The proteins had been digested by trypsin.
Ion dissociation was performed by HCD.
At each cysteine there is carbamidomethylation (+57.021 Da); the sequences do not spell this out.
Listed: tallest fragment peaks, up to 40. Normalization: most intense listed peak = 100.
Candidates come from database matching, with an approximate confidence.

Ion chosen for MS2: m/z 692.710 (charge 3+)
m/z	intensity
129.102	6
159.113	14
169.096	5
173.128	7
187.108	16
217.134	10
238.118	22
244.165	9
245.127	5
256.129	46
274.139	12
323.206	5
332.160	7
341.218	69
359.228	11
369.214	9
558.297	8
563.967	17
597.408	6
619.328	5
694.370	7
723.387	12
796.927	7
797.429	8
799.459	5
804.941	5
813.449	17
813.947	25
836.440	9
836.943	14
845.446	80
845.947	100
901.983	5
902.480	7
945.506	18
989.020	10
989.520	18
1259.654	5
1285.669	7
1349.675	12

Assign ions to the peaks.
y1-H2O = 129.102; a2 = 159.113; b2-H2O = 169.096; b2 = 187.108; internal PF-CO = 217.134; y2 = 244.165; internal PF = 245.127; b3-H2O = 256.129; b3 = 274.139; y3-H2O = 323.206; internal PFS = 332.160; y3 = 341.218; b4-H2O = 369.214; y5 = 597.408; y13^2+ = 723.387; y14^2+ = 796.927; y14^2+ M+1 = 797.429; y7 = 799.459; y15-CH4SO^2+ = 813.449; y15-CH4SO^2+ M+1 = 813.947; y15-H2O^2+ = 836.440; y15-H2O^2+ M+1 = 836.943; y15^2+ = 845.446; y15^2+ M+1 = 845.947; y16^2+ = 901.983; y16^2+ M+1 = 902.480; y17^2+ = 945.506; y18^2+ = 989.020; y18^2+ M+1 = 989.520; y11 = 1259.654

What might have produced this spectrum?
VSSLPFSVEALM[Oxidation]SDKKPPK 99%

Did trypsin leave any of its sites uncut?
1 in total, after K15.